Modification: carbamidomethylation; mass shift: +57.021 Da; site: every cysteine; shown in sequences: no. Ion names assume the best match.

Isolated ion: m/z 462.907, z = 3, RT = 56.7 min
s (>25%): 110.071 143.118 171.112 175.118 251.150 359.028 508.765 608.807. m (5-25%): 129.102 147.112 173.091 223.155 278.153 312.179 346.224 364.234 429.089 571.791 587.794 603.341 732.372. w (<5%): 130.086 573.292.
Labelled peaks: {"y1 +R": 175.118, "y2 +H": 312.179, "y4 +YK": 603.341, "y5 +E": 732.372, "y8++ +GNL": 508.765, "y9++ +E": 573.292, "y10++ +A": 608.807, "b2 +GL": 171.112, "a2": 143.118, "imm H": 110.071}
Proposed peptides:
1) GLAEGNLEYKHR 99%
Modifications: none
Elemental formula: C60H95N19O19
Monoisotopic mass: 1385.7052 Da
Intensity explained: 53%
Backbone bonds with an ion: 7 of 11
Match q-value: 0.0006

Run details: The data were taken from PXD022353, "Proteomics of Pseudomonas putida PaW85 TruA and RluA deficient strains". Origin (species): Pseudomonas putida KT2440. The sample: strain: PaW85 (KT2440 isogenic); material: whole cells; genotype: truA deletion; medium: M9 glucose + casamino acids; time: mid-log phase. The protease here was trypsin. Run on LTQ Orbitrap XL.